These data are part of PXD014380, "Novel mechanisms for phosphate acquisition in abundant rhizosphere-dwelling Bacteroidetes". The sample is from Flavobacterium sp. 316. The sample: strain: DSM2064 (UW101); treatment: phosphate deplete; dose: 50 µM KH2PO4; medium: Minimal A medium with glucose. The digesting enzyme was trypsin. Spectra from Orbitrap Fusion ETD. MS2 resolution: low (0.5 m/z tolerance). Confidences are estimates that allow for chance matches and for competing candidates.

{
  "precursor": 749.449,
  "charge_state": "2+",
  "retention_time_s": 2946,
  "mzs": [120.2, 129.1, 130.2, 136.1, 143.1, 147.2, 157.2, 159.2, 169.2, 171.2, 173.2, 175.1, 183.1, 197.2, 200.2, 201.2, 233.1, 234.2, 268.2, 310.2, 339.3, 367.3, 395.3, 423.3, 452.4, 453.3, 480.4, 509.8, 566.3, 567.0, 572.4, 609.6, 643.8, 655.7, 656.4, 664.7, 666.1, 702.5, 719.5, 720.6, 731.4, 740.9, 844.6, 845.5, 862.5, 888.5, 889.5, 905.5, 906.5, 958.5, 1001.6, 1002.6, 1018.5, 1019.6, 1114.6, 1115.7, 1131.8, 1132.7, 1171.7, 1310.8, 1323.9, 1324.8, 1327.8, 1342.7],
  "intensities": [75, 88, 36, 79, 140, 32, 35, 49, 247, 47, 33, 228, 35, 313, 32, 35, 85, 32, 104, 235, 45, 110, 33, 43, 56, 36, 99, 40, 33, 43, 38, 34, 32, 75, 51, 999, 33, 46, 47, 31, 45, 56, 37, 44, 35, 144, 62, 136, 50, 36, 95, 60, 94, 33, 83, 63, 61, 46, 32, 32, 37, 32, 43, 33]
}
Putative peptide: GIPVLLGEFGAIRR 99%
PTMs: none | Molecular formula: C69H116N20O17 | Backbone bonds with an ion: 8 of 13 | Protein match: Putative endoglucanase/xyloglucanase (NU08_1757, A0A444W0R1) | Measured neutral mass: 1496.883 Da
Peak annotations: 175.1 y1, 572.4 y5, 719.5 y6, 905.5 y8, 1018.5 y9, 1131.8 y10, 566.3 y10^2, 1327.8 y12, 664.7 y12^2, 171.2 b2, 268.2 b3, 367.3 b4, 480.4 b5, 1323.9 b13, 157.2 y1-H2O, 702.5 y6-NH3, 888.5 y8-NH3, 1001.6 y9-NH3, 1114.6 y10-NH3, 1310.8 y12-NH3, 143.1 a2, 339.3 a4, 452.4 a5, 120.2 Imm-F, 889.5 y8-NH3 M+1, 906.5 y8 M+1, 1002.6 y9-NH3 M+1, 1019.6 y9 M+1, 1115.7 y10-NH3 M+1, 1132.7 y10 M+1, 1324.8 b13 M+1